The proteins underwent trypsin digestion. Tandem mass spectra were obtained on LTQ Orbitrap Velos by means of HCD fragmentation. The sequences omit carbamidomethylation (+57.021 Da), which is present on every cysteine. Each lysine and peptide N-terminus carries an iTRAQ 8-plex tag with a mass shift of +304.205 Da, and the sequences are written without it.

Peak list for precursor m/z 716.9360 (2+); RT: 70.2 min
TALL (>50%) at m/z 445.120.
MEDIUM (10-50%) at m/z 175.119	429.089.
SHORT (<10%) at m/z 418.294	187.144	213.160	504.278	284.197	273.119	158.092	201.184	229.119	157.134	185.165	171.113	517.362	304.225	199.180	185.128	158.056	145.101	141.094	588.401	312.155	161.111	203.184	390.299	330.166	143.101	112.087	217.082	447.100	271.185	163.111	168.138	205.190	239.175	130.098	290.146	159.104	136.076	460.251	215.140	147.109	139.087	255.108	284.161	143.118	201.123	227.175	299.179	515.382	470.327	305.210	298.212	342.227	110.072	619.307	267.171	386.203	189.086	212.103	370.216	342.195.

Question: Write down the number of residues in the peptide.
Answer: Length: 10 residues.

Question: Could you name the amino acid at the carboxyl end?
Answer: Arginine [R].

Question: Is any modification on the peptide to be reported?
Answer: Negative.

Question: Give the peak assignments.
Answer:
- imm R-NH3, 112.087
- y1-NH3, 158.092
- y1, 175.119
- y2-NH3, 273.119
- int. VAL, 284.197
- y2, 290.146
- int. ALL, 298.212
- cleaved tag, 305.210
- int. LDT-H2O, 312.155
- int. LDT, 330.166
- y3-NH3, 386.203
- a1, 390.299
- b1, 418.294
- y4, 504.278
- b2, 517.362
- b3, 588.401
- y5, 619.307

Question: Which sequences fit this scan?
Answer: LVALLDTLDR, probability 0.99

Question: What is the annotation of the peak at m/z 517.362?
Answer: m/z 517.362 is labelled b2, which refers to the first 2 residues (LV), charge 1+.

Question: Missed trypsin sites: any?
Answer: None were missed.

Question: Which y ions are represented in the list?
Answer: y1, y2, y4 and y5.